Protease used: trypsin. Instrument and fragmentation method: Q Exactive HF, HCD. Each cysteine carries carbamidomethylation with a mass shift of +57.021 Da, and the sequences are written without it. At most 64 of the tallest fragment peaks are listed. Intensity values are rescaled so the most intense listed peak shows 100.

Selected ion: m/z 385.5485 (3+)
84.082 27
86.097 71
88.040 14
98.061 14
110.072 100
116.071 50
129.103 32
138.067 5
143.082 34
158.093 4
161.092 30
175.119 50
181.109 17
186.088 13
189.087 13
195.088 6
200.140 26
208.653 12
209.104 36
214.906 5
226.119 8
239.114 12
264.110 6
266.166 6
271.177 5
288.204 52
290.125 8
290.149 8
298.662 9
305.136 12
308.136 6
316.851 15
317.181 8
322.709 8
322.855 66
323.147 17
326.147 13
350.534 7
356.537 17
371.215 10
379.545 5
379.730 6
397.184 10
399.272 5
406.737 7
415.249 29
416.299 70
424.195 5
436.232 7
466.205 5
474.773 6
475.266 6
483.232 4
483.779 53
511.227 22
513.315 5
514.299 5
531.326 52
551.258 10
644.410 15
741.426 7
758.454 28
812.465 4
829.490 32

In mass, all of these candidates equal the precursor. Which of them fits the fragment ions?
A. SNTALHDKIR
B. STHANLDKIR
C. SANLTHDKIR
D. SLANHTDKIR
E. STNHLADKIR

STHANLDKIR, candidate B.

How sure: 99%
Peaks accounted for: 84.082 -> immonium K-NH3, 86.097 -> immonium L/I, 88.040 -> immonium D, 110.072 -> immonium H, 158.093 -> y1-NH3+, 161.092 -> a2+, 175.119 -> y1+, 181.109 -> int. HA-CO, 186.088 -> int. AN, 189.087 -> b2+, 200.140 -> y3-NH3++, 208.653 -> y3++, 209.104 -> int. HA, 239.114 -> int. TH, 266.166 -> y4++, 271.177 -> y2-NH3+, 288.204 -> y2+, 308.136 -> b3-H2O+, 322.709 -> y5++, 322.855 -> y8+++, 323.147 -> int. HAN, 326.147 -> b3+, 356.537 -> y9+++, 371.215 -> y6-NH3++, 379.545 -> parent-H2O+++, 379.730 -> y6++, 397.184 -> b4+, 399.272 -> y3-NH3+, 406.737 -> y7-NH3++, 415.249 -> y7++, 416.299 -> y3+, 424.195 -> int. THAN, 436.232 -> int. HANL, 474.773 -> y8-H2O++, 475.266 -> y8-NH3++, 483.232 -> a5+, 483.779 -> y8++, 511.227 -> b5+, 513.315 -> y4-H2O+, 514.299 -> y4-NH3+, 531.326 -> y4+, 644.410 -> y5+, 741.426 -> y6-NH3+, 758.454 -> y6+, 812.465 -> y7-NH3+, 829.490 -> y7+